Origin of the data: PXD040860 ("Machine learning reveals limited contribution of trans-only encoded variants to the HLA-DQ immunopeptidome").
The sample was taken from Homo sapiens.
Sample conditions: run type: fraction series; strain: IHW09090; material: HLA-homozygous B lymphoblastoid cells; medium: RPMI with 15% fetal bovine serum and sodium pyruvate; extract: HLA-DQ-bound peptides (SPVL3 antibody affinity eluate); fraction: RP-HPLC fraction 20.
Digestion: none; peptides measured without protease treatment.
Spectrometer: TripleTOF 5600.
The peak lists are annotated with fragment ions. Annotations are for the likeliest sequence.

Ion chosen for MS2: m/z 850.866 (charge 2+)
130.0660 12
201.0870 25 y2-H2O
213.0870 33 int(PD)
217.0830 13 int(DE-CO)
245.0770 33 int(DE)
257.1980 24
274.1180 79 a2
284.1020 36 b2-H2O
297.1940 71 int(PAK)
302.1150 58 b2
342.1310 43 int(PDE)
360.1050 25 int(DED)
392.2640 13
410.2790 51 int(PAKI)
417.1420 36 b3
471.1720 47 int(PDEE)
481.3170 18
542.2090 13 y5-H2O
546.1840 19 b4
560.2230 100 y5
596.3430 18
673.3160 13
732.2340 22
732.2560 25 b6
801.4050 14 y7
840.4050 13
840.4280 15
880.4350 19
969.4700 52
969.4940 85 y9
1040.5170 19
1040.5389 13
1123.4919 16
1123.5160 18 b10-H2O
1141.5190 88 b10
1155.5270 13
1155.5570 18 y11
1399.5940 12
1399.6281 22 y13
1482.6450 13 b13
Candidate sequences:
1. DWDEDAPAKIPDEEA - 99%
Monoisotopic mass: 1699.7213 Da | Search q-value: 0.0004 | Source protein: Calnexin (CANX, P27824) | Protein positions: 303-317 | Protein's organism: Homo sapiens | Residues the ladder does not order: D1-W2, D5-A6, P7-A8, K9-I10, P11-E13, E14-A15